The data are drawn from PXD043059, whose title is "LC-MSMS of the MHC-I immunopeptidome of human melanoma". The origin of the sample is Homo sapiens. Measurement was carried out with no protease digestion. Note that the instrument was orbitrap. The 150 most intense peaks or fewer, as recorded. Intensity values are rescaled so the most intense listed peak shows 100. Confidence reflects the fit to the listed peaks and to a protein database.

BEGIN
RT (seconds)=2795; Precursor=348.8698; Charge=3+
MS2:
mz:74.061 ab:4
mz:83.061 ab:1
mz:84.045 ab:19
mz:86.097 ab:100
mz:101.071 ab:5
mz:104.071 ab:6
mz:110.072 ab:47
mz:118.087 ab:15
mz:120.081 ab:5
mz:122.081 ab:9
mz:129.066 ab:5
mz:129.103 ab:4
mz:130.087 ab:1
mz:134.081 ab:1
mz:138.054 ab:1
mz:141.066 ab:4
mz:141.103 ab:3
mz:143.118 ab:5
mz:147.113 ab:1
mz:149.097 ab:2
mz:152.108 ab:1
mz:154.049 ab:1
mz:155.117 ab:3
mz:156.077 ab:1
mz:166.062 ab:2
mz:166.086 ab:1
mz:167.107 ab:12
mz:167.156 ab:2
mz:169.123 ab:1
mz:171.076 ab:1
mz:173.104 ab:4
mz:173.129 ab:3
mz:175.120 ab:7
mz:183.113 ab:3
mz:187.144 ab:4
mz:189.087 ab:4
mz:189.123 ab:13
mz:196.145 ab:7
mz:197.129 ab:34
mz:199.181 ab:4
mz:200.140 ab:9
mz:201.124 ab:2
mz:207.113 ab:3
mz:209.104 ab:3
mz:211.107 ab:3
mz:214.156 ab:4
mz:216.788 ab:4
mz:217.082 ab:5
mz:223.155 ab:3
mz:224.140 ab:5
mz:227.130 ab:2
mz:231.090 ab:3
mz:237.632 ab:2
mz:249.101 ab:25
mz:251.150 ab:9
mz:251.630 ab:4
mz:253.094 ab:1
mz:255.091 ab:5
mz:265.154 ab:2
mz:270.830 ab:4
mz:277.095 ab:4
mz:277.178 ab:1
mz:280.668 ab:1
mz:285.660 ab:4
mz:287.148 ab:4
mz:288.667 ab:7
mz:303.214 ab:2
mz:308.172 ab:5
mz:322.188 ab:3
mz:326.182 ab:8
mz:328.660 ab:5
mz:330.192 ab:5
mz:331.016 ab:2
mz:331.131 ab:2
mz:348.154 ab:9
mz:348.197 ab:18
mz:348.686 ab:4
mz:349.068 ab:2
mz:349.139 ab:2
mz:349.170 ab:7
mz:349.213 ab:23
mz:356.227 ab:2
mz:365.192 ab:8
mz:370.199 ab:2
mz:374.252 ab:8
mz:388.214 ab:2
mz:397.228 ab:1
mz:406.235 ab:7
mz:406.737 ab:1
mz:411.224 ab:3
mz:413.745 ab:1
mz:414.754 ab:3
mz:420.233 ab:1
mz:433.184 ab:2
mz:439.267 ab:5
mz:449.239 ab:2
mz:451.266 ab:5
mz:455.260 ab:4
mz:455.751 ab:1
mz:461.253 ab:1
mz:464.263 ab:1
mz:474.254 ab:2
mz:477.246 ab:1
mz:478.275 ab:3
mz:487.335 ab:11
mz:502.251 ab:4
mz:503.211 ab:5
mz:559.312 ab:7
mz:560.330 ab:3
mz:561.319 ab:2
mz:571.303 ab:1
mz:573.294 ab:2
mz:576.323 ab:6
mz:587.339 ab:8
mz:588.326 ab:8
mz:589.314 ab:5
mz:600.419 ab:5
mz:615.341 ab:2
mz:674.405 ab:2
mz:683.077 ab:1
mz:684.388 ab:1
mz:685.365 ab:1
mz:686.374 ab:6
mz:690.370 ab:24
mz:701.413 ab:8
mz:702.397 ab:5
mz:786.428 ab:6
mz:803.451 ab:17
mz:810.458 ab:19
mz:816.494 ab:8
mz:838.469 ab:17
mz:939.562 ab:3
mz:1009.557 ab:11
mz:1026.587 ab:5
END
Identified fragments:
118.09: y1
189.12: y2
326.18: y3
439.27: y4
576.32: y5
288.67: y5^2
690.37: y6
803.45: y7
464.26: b8^2
308.17: y3-H2O
786.43: y7-NH3
224.14: b2-H2O
451.27: b4-H2O
588.33: b5-H2O
589.31: b5-NH3
701.41: b6-H2O
702.40: b6-NH3
838.47: b7-H2O
420.23: b7-NH3^2
455.26: b8-H2O^2
455.75: b8-NH3^2
101.07: a1
214.16: a2
209.10: int HA
223.16: int HL-CO
251.15: int HL
322.19: int LHA
365.19: int INH
478.28: int LINH
502.25: int NHLH
84.05: immonium Q-NH3
86.10: immonium L/I
110.07: immonium H
Call: QLINHLHAV (0.99)
Modifications: none; Formula: C47H77N15O12; Calculated mass: 1043.5876 Da; Mass error: -0.0 ppm; Intensity explained: 45%; Protein: Class E basic helix-loop-helix protein 41 (BHLHE41, Q9C0J9); Residues: 161-169; Species: Homo sapiens; Neutral mass: 1043.588 Da; Order taken from the database: Q1-L2